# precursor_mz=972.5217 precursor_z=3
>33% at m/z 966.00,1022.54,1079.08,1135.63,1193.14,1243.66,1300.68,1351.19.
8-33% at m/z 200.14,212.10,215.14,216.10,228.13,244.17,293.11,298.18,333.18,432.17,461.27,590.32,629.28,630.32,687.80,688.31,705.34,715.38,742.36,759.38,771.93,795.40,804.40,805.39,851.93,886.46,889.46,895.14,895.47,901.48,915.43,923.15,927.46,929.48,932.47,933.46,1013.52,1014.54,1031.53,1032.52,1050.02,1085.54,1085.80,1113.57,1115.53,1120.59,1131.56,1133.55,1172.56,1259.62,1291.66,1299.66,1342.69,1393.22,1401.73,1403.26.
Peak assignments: 333.18 = y3; 461.27 = y4; 590.32 = y5; 705.34 = y6; 804.40 = y7; 932.47 = y8; 1031.53 = y9; 1259.62 = y11; 630.32 = y11++; 795.40 = y14++; 901.48 = y16++; 966.00 = y17++; 1022.54 = y18++; 1079.08 = y19++; 1135.63 = y20++; 1193.14 = y21++; 1243.66 = y22++; 1300.68 = y23++; 1351.19 = y24++; 1401.73 = y25++; 215.14 = b2; 759.38 = b7; 688.31 = y6-NH3; 915.43 = y8-NH3; 1013.52 = y9-H2O; 1342.69 = y24-NH3++; 1393.22 = y25-NH3++; 298.18 = b3-H2O; 629.28 = b6-NH3; 742.36 = b7-NH3; 200.14 = internal-VQ-CO; 216.10 = internal-TN; 228.13 = internal-VQ; 432.17 = internal-TNTD
Ranked matches:
- LTTNTDLILEVLRSSPMVQVDEKGEK [99%]
Modifications: none | Mass error: +3.8 ppm | Explained intensity: 70% | Cleavages seen: 19 of 25 | Protein match: La-related protein 4 (Larp4, Q8BWW4) | Species: Mus musculus | Observed mass: 2914.543 Da

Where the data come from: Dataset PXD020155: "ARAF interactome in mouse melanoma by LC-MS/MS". Organism(s): Mus musculus. NP40 lysis; anti-ARAF immunoprecipitation with protein-A magnetic beads; on-bead trypsin/LysC digestion; C18 StageTip desalting; nanoLC on a 50 cm C18 column; Q Exactive HF-X, data-dependent top-20 HCD, label-free. Conditions of this sample: strain: NRAS-mutated mouse melanoma cells; material: cultured melanoma cells; medium: HAM F-12 with 10% fetal bovine serum; extract: anti-ARAF immunoprecipitation, on-bead tryptic digest. Cleaved with trypsin. Tandem mass spectra were obtained on Q Exactive HF-X by means of HCD fragmentation.